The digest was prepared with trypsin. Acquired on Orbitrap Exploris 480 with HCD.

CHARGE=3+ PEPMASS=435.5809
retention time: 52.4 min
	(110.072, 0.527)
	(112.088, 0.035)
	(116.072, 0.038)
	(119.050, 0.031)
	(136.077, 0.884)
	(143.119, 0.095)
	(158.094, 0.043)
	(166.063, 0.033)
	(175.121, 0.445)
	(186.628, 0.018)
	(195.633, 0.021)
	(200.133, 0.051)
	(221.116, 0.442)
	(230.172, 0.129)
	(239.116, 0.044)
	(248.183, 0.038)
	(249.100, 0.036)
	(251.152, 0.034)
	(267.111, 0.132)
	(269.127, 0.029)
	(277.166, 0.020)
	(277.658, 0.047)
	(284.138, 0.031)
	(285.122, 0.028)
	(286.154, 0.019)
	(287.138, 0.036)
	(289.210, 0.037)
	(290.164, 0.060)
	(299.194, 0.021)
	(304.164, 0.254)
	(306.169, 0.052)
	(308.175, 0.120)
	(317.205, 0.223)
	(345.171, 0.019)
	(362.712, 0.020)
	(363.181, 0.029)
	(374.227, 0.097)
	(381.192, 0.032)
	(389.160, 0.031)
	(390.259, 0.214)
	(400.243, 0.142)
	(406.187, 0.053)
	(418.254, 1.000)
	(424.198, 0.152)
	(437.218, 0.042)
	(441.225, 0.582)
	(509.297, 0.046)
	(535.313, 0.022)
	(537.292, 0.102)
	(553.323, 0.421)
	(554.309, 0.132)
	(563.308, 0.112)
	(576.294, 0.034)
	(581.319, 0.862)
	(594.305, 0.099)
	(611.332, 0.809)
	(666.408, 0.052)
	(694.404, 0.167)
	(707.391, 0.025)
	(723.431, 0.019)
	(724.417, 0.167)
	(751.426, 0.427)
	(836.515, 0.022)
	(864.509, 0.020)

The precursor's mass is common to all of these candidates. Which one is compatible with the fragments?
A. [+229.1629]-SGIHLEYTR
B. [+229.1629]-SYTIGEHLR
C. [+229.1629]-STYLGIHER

Answer C: [+229.1629]-STYLGIHER. Matched b and y ions stand at 3 for A, 11 for B and 16 for C.

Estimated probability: 99%
Labelled peaks: 110.07 -> imm. H; 112.09 -> imm. R-NH3; 136.08 -> imm. Y; 158.09 -> y_1-NH3; 175.12 -> y_1; 221.12 -> y_3++; 230.17 -> tag ion; 239.12 -> internal HE-CO; 249.10 -> internal HE-H2O; 251.15 -> internal IH; 267.11 -> internal HE; 277.66 -> y_4++; 286.15 -> y_2-H2O; 287.14 -> y_2-NH3; 289.21 -> a_1; 304.16 -> y_2; 306.17 -> y_5++; 308.18 -> internal GIH; 317.21 -> b_1; 362.71 -> y_6++; 390.26 -> a_2; 400.24 -> b_2-H2O; 418.25 -> b_2; 424.20 -> y_3-NH3; 437.22 -> internal GIHE; 441.23 -> y_3; 553.32 -> a_3; 554.31 -> y_4; 563.31 -> b_3-H2O; 581.32 -> b_3; 594.31 -> y_5-NH3; 611.33 -> y_5; 666.41 -> a_4; 694.40 -> b_4; 707.39 -> y_6-NH3; 723.43 -> a_5; 724.42 -> y_6; 751.43 -> b_5; 836.52 -> a_6; 864.51 -> b_6